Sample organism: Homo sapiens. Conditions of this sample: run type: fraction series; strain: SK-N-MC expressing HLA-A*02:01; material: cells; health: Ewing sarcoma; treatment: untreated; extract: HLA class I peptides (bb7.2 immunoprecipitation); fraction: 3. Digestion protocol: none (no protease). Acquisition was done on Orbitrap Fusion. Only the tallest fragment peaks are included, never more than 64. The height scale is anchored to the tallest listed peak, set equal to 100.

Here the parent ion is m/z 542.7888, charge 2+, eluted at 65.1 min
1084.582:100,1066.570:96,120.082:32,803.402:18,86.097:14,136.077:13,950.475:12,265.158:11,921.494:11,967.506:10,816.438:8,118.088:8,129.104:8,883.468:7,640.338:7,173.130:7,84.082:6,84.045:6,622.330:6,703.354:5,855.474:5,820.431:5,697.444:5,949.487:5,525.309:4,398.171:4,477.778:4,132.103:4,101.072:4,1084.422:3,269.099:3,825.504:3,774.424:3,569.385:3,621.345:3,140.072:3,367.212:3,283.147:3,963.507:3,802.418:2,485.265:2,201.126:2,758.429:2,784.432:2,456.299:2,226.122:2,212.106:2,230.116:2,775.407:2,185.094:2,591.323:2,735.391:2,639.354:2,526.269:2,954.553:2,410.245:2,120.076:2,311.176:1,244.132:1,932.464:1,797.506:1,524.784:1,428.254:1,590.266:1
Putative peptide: QTADKLYFV (99%)
Modifications: none; Molecular formula: C51H77N11O15; Calculated monoisotopic mass: 1083.5601 Da; Intensity explained: 55%; Bond coverage: 4 of 8; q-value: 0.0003; Source protein: Serine/threonine-protein kinase Sgk1 (SGK1, O00141); Position in protein: 167-175
Annotated peaks: 118.088 -> y1; 265.158 -> y2; 784.432 -> y6; 855.474 -> y7; 230.116 -> b2; 820.431 -> b7; 967.506 -> b8; 212.106 -> b2-H2O; 283.147 -> b3-H2O; 398.171 -> b4-H2O; 526.269 -> b5-H2O; 639.354 -> b6-H2O; 640.338 -> b6-NH3; 802.418 -> b7-H2O; 803.402 -> b7-NH3; 949.487 -> b8-H2O; 950.475 -> b8-NH3; 101.072 -> a1; 1084.582 -> parent; 428.254 -> int. ADKL; 84.045 -> Imm-Q-NH3; 84.082 -> Imm-K-NH3; 86.097 -> Imm-L/I; 120.082 -> Imm-F; 136.077 -> Imm-Y